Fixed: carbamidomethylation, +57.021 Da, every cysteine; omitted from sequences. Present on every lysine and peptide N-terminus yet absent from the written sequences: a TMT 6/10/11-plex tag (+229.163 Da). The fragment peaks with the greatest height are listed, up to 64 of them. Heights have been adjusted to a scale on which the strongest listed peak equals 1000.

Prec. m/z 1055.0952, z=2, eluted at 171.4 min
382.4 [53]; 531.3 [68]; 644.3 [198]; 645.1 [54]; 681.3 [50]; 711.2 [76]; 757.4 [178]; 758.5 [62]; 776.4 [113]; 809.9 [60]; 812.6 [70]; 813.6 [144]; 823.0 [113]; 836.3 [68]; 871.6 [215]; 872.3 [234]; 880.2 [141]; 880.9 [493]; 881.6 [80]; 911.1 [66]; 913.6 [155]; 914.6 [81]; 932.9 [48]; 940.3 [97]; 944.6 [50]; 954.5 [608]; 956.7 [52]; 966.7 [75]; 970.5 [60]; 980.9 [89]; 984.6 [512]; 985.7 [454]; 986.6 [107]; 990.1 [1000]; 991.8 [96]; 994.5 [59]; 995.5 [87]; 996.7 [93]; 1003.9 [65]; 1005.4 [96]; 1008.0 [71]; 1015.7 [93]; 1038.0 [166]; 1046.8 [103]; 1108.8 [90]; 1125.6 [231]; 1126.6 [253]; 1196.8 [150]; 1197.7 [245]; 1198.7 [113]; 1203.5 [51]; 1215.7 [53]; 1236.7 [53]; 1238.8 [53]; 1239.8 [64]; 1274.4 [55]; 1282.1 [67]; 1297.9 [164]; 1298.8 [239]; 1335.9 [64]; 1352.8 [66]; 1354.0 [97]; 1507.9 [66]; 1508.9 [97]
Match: ISTLINLPDTPLHDFAL
Match probability: 0.99
Also possible: n/a
Modifications: only the fixed ones
Elemental formula: C95[13C]4H158N21[15N]O28
Theoretical neutral mass: 2108.1720 Da
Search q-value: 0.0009
Protein match: Uncharacterized protein (PAPYR_2234, A0ABQ8URQ0)
Residues: 128-144
Neutral mass: 2108.176 Da
Peak identities:
531.3 → b3
644.3 → b4
757.4 → b5
758.5 → b5 iso1
812.6 → y7
823.0 → b13++
871.6 → b6
880.9 → b14++
913.6 → y8
914.6 → y8 iso1
954.5 → b15++
956.7 → a7
966.7 → b7-H2O
984.6 → b7
1125.6 → y10
1196.8 → b9
1238.8 → y11
1297.9 → b10
1352.8 → y12
1507.9 → b12

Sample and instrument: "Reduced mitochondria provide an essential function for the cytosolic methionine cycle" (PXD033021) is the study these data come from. Taxon: Paratrimastix pyriformis. Sample conditions: material: cells; tmt channels: differential centrifugation subcellular fractions (LOPIT). Proteolysis was carried out with trypsin. Instrument = Orbitrap Fusion; fragmentation = CID. The fragment scans are low resolution (about ±0.5 m/z).